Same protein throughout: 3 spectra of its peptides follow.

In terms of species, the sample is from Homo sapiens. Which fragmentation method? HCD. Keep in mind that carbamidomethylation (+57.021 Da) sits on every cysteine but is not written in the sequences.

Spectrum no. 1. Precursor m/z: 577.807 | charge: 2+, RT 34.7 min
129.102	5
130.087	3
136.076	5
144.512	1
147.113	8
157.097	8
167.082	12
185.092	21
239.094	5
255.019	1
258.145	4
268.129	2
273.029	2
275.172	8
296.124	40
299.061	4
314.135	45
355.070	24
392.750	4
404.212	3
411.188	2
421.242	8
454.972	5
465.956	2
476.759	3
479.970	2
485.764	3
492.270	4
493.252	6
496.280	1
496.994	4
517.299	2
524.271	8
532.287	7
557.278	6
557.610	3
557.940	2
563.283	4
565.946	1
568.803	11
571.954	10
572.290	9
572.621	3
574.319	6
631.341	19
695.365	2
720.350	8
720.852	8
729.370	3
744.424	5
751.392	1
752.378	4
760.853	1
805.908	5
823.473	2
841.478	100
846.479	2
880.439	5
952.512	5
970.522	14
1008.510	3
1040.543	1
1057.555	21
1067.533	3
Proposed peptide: PSEPLGGLEQK - near certain
Peak labels:
129.10: y1-H2O
130.09: y1-NH3
147.11: y1
157.10: a2
167.08: b2-H2O
185.09: b2
258.15: y2-NH3
275.17: y2
296.12: b3-H2O
314.14: b3
404.21: y3
411.19: b4
421.24: y8^2
476.76: y9-H2O^2
485.76: y9^2
496.28: a5
517.30: y4
524.27: b5
563.28: b6-H2O
568.80: prec-H2O^2
574.32: y5
631.34: y6
744.42: y7
751.39: b8
823.47: y8-H2O
841.48: y8
880.44: b9
952.51: y9-H2O
970.52: y9
1057.56: y10

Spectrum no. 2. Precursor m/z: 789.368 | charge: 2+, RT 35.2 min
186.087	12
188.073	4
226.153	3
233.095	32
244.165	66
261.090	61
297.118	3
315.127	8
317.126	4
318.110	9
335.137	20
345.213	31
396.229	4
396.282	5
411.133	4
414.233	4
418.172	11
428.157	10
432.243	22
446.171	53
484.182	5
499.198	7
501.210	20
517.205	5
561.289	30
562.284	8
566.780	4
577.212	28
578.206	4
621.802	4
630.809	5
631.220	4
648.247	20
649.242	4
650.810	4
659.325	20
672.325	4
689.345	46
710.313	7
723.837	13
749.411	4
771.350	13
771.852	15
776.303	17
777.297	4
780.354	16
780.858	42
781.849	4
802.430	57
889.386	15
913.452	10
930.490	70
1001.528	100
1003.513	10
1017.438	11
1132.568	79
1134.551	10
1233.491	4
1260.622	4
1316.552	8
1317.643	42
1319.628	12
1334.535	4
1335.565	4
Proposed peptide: MEGQMAQLQESTPK - near certain
Peak labels:
186.09: GQ internal
226.15: y2-H2O
233.10: a2
244.17: y2
261.09: b2
297.12: EGQ-H2O internal
315.13: EGQ internal
317.13: GQM internal
318.11: b3
345.21: y3
414.23: y4-H2O
418.17: a4
428.16: b4-H2O
432.24: y4
446.17: b4
561.29: y5
566.78: y10^2
577.21: b5
621.80: y11-H2O^2
630.81: y11^2
631.22: b6-NH3
648.25: b6
650.81: y12-NH3^2
659.33: y12^2
672.33: y6-NH3
689.35: y6
723.84: y13^2
776.30: b7
780.35: prec-H2O^2
780.86: prec-NH3^2
802.43: y7
889.39: b8
913.45: y8-NH3
930.49: y8
1001.53: y9
1017.44: b9
1132.57: y10
1260.62: y11
1316.55: b12-H2O
1317.64: y12

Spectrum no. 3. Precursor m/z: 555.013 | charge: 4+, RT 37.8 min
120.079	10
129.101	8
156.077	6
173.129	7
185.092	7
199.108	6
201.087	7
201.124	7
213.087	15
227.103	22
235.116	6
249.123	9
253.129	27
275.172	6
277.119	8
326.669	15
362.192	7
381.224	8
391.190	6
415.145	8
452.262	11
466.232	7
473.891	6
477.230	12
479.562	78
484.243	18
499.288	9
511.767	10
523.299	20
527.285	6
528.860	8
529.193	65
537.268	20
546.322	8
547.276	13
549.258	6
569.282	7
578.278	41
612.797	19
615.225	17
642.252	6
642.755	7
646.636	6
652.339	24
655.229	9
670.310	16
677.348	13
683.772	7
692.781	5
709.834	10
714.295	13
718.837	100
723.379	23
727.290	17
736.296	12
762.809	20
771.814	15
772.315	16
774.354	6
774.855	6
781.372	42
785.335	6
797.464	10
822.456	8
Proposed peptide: SPLGEAPEPDSDAEVAEAAKPH - near certain
Peak labels:
156.08: y1
185.09: b2
199.11: PE-CO internal
201.09: EA internal
213.09: PD internal
227.10: PE internal
253.13: y2
362.19: y7^2
381.22: y3
415.15: PDSD internal
452.26: y4
466.23: b5-H2O
479.56: y14^3
484.24: b5
511.77: y10^2
523.30: y5
537.27: b6-H2O
569.28: y11^2
612.80: y12^2
615.23: PDSDAE internal
670.31: y13^2
709.83: y14-H2O^2
718.84: y14^2
723.38: y7
774.35: y15-H2O^2
774.86: y15-H2O^2 iso1
781.37: b8
822.46: y8

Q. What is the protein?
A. Protein FAM234B (FAM234B, A2RU67).

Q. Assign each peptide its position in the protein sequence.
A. SPLGEAPEPDSDAEVAEAAKPH (52-73), PSEPLGGLEQK (83-93), MEGQMAQLQESTPK (587-600).

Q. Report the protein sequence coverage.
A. 8% (47 of 622 residues).